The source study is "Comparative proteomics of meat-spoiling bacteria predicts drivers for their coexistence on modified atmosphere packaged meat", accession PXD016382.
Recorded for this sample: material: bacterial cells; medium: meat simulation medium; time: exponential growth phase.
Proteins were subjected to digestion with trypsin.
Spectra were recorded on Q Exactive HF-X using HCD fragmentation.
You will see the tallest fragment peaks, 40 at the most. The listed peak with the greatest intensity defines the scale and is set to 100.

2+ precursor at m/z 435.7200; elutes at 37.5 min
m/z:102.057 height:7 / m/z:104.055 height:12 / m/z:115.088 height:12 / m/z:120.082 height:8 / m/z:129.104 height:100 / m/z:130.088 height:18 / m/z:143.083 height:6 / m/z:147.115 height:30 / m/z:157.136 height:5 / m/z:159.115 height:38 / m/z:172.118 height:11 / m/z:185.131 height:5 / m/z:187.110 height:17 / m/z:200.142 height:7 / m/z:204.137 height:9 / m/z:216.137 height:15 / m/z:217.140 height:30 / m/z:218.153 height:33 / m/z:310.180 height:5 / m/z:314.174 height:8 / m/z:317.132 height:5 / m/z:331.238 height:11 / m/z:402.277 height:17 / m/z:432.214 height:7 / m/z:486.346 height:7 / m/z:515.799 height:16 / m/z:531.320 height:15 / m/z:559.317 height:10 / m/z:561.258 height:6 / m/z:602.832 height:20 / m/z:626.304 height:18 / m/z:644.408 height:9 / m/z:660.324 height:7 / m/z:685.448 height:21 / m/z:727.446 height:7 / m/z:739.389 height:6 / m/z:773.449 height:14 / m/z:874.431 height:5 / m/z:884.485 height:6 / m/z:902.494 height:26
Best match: MIGMQYK
Estimated probability: 95%
Precursor mass error: +13.2 ppm | Intensity explained: 38% | Bond coverage: 4 of 6 | Protein match: DUF4865 family protein (RAK27_02140, A0AAW9K211) | Location: 1-7 | Protein's organism: Carnobacterium maltaromaticum | Order taken from the database: G3-Q5
Fragment ions: 129.104 -> y1-H2O, 147.115 -> y1, 217.140 -> a2, 130.088 -> y1-NH3, 626.304 -> y5, 104.055 -> immonium M, 739.389 -> y6, 561.258 -> b5, 317.132 -> internal-GMQ, 310.180 -> y2
Probable co-eluting peptide: VSSKEEIEALAK [z=3] - 187.110 -> b2, 218.153 -> y2, 331.238 -> y3, 402.277 -> y4, 531.320 -> y5, 644.408 -> y6, 660.324 -> b6, 773.449 -> y7, 902.494 -> y8